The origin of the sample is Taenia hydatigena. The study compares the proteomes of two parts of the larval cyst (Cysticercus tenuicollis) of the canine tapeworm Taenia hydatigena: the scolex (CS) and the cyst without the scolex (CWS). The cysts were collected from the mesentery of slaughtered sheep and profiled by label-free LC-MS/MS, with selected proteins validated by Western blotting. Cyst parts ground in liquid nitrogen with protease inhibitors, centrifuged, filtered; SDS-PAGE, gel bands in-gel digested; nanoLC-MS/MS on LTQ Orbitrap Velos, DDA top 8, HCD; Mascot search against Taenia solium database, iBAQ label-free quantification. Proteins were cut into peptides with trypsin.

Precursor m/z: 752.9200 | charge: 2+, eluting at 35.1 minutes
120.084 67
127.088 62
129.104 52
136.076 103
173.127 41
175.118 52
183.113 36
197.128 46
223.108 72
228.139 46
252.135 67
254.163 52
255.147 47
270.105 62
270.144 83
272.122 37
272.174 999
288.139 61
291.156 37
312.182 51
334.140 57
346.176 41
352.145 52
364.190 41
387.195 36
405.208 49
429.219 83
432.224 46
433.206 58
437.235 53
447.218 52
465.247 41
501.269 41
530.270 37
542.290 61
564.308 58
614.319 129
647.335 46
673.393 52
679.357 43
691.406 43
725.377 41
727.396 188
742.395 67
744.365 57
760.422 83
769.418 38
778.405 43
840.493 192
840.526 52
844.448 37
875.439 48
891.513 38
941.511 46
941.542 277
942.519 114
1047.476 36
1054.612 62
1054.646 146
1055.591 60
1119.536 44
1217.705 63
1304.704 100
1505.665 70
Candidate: VTSYLTLINIDPR, probability 99%
Mods: none
Monoisotopic mass: 1503.8297 Da
Mass error: -2.8 ppm
Share of listed intensity explained: 55%
Backbone bonds with an ion: 10 of 12
Protein match: Basement membrane-specific heparan sulfate proteoglycan core protein (TcWFU_005152, A0ABR4QRE0)
Neutral mass: 1503.825 Da
Fragment ions:
120.084 67 ?
127.088 62 ?
129.104 52 ?
136.076 103 immonium Y
173.127 41 a(2)
175.118 52 y(1)
183.113 36 b(2)-18
197.128 46 ?
223.108 72 ?
228.139 46 ?
252.135 67 ?
254.163 52 ?
255.147 47 y(2)-17
270.105 62 ?
270.144 83 b(3)-18
272.122 37 ?
272.174 999 y(2)
288.139 61 ?
291.156 37 ?
312.182 51 ?
334.140 57 internal TSY-18
346.176 41 ?
352.145 52 internal TSY
364.190 41 ?
387.195 36 y(3)
405.208 49 ?
429.219 83 ?
432.224 46 ?
433.206 58 b(4)-18
437.235 53 ?
447.218 52 ?
465.247 41 ?
501.269 41 ?
530.270 37 ?
542.290 61 ?
564.308 58 b(5)
614.319 129 y(5)
647.335 46 b(6)-18
673.393 52 ?
679.357 43 ?
691.406 43 ?
725.377 41 ?
727.396 188 y(6)
742.395 67 ?
744.365 57 ?
760.422 83 b(7)-18
769.418 38 ?
778.405 43 ?
840.493 192 y(7)
840.526 52 ?
844.448 37 ?
875.439 48 ?
891.513 38 b(8)
941.511 46 ?
941.542 277 y(8)
942.519 114 ?
1047.476 36 ?
1054.612 62 y(9)
1054.646 146 ?
1055.591 60 ?
1119.536 44 ?
1217.705 63 y(10)
1304.704 100 y(11)
1505.665 70 ?